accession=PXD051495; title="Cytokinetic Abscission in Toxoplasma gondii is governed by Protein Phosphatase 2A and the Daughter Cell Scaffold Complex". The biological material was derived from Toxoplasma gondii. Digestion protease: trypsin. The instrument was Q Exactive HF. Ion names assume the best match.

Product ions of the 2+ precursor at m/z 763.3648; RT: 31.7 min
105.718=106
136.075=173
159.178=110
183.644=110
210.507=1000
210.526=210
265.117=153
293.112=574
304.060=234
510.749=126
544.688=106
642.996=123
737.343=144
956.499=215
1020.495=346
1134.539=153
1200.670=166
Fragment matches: 737.343 y7, 1020.495 y10 +PSV, 510.749 y10 2+, 1134.539 y11 +N, 293.112 b2 +YE, 956.499 y10-CH4SO, 265.117 a2, 136.075 imm Y
Sequences that fit: {"YEVNPSVVGSM(+15.99)EAK": 0.90}
Chemical formula: C65H104N16O24S
Matched intensity: 47%
Backbone bonds with an ion: 4 of 13
From protein: CTP synthase (TGME49_299210, A0A125YT78)
Location: 560-573
Species: Toxoplasma gondii
Stretches of unproven order: Y1-E2, P5-V7, V8-K14